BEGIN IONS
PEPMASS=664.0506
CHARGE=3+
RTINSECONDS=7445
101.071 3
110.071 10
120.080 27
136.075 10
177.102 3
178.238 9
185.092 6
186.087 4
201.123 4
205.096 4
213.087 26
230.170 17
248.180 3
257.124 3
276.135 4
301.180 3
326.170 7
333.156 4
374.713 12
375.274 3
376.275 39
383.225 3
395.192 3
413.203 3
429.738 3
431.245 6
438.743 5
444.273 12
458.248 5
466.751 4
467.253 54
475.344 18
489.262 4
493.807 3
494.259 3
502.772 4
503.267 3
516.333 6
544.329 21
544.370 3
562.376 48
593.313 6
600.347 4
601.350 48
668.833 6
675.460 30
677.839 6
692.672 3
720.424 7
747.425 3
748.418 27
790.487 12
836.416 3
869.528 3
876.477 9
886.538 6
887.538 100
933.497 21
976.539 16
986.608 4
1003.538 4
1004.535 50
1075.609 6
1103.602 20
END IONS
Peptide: (+229.16)-GSGIGFQGAVPDISVK(+229.16)
Estimated confidence: very high
Could also be: none
Calculated monoisotopic mass: 1989.1301 Da
Intensity explained: 77%
Organism: Felis catus
Precursor neutral mass: 1989.130 Da
Labelled peaks:
376.275 y1
475.344 y2
562.376 y3
675.460 y4
790.487 y5
887.538 y6
444.273 y6++
986.608 y7
493.807 y7++
431.245 b3
544.329 b4
601.350 b5
748.418 b6
876.477 b7
933.497 b8
1004.535 b9
1103.602 b10
544.370 y3-H2O
869.528 y6-H2O
516.333 a4
720.424 a6
976.539 a9
1075.609 a10
177.102 int GF-CO
185.092 int PD-CO
186.087 int QG
201.123 int IS
205.096 int GF
213.087 int PD
257.124 int QGA
276.135 int FQ
326.170 int PDI
333.156 int GFQ
413.203 int PDIS
101.071 immonium Q
120.080 immonium F
230.170 intact tag

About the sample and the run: Organism of origin: Felis catus. Proteins were digested with trypsin. Which instrument? Orbitrap Fusion Lumos.